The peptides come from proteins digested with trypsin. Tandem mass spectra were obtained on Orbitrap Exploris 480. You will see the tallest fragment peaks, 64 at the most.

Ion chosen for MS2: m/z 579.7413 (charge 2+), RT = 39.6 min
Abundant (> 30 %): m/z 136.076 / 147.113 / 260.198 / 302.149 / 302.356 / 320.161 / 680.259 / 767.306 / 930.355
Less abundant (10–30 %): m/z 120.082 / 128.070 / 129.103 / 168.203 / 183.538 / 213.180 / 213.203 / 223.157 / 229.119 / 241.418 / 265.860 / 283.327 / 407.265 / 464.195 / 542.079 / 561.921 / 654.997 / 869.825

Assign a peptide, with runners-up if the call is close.
* LDYSTDEC[Carbamidomethyl]R (0.99)

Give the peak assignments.
136.076 [imm. Y], 229.119 [b2], 464.195 [y3], 680.259 [y5], 767.306 [y6], 930.355 [y7]

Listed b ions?
b2.

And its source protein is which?
MIOREX complex component 10 (MRX10, Q05648), residues 353 to 361.

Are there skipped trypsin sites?
The peptide contains none.

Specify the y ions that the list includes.
y3, y5, y6 and y7.